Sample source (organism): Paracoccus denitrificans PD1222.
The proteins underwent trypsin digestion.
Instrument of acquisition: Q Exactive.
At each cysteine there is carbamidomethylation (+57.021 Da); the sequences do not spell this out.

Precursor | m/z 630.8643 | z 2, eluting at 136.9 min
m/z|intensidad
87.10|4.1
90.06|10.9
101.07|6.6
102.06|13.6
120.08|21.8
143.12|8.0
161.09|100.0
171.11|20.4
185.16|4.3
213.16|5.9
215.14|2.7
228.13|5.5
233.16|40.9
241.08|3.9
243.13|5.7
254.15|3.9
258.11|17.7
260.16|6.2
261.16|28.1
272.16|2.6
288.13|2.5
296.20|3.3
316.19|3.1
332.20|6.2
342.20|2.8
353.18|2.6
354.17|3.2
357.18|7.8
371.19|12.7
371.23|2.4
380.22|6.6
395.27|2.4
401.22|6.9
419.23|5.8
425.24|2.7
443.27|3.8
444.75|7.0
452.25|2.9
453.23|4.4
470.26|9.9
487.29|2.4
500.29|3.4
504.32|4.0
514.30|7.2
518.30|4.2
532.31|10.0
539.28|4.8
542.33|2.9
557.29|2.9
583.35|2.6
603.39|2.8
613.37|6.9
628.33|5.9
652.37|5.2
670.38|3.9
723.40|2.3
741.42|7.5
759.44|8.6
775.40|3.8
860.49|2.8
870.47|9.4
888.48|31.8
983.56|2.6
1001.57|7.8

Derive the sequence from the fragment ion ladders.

The precursor ion (m/z 630.8643, charge 2+) has a neutral mass of 1259.714 Da.

With water plus a proton (19.018) as the starting point, the y ladder from the C-terminus reads:
y1 90.06: +71.04 = A
y2 161.09: +71.03 = A
y3 260.16: +99.07 = V
End of the y ladder to MH+: 1000.56 = an unresolved gap

The b series is read from the N-terminus and starts from a proton (1.007):
b2 261.16: +260.15 = a gap that fits F + L/I (order open)
b3 332.20: +71.04 = A
b4 419.23: +87.03 = S
b5 532.31: +113.08 = L/I
b7 759.44: +227.13 = a gap that fits A + R, or L/I + N, or Q + V (order open)
b8 888.48: +129.04 = E
b9 1001.57: +113.09 = L/I
Gap between the last b ion and the whole peptide (MH+, less water): 241.14 = a gap that fits L/I + Q (order open)

Reading, N- to C-terminus: <260.15>ASL<227.13>ELVAA (unresolved stretches are given as masses). L = Leu or Ile.

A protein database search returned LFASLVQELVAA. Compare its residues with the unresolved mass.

LF accounts for the 260.15 gap (calc. 260.152).
VQ accounts for the 227.13 gap (calc. 227.127).
Peptide mass: 1259.713 Da (calculated).

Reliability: 99%
Annotation: 90.06: y(1), 101.07: imm Q, 102.06: imm E, 120.08: imm F, 143.12: int(VA-CO), 161.09: y(2), 171.11: int(VA), 185.16: int(LV-CO), 213.16: int(LV), 215.14: int(EL-CO), 228.13: int(VQ), 233.16: a(2), 243.13: int(EL), 254.15: int(ASL-H2O), 258.11: int(QE), 260.16: y(3), 261.16: b(2), 272.16: int(ASL), 332.20: b(3), 342.20: int(ELV), 353.18: int(QEL-H2O), 357.18: int(VQE), 371.19: int(QEL), 371.23: int(ASLV), 401.22: b(4)-H2O, 419.23: b(4), 470.26: int(LVQE), 504.32: a(5), 514.30: b(5)-H2O, 532.31: b(5), 613.37: b(6)-H2O, 759.44: b(7), 860.49: a(8), 870.47: b(8)-H2O, 888.48: b(8), 983.56: b(9)-H2O, 1001.57: b(9)